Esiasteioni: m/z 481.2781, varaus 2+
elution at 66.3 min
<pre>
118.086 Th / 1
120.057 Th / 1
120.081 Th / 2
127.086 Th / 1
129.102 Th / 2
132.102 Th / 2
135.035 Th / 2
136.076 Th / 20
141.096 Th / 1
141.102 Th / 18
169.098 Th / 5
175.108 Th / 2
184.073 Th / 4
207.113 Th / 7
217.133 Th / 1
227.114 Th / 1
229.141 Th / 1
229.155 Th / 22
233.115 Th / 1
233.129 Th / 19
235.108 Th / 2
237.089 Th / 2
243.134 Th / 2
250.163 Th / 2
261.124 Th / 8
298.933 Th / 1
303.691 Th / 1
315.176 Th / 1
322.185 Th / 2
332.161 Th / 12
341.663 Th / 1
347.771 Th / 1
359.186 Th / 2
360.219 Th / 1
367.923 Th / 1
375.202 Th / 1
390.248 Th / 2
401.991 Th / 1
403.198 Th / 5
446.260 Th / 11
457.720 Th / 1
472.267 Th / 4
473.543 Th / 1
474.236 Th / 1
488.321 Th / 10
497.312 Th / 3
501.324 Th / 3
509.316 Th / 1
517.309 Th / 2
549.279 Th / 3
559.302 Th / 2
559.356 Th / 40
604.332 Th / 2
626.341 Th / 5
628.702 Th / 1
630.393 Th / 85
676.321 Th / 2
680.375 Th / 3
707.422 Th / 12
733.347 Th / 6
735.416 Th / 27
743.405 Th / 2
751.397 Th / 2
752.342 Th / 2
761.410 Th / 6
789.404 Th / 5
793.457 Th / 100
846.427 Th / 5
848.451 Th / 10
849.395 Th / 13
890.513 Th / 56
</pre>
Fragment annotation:
  132.102 y1
  488.321 y4
  559.356 y5
  630.393 y6
  793.457 y7
  890.513 y8
  169.098 b2
  332.161 b3
  403.198 b4
  474.236 b5
  359.186 b7++
  141.102 a2
  375.202 a4
  472.267 parent-H2O++
  207.113 internal YA-CO
  233.129 internal PY-CO
  235.108 internal YA
  261.124 internal PY
  315.176 internal ASR
  136.076 imm. Y
Peptide: APYAASRLL
Confidence: 0.99
Mods: none
Calculated monoisotopic mass: 960.5393 Da
Explained intensity: 68%
Cleavages seen: 7 of 8
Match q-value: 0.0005
From protein: Y+L amino acid transporter 1 (SLC7A7, Q9UM01)
Observed mass: 960.542 Da

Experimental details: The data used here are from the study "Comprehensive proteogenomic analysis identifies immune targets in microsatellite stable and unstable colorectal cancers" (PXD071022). Sample origin: Homo sapiens. Sample details: material: primary tumor tissue (colon); clinical group: colorectal adenocarcinoma; extract: HLA class I peptides (W6/32 immunoprecipitation). Digestion enzyme: none used. MS/MS acquired on Orbitrap Ascend.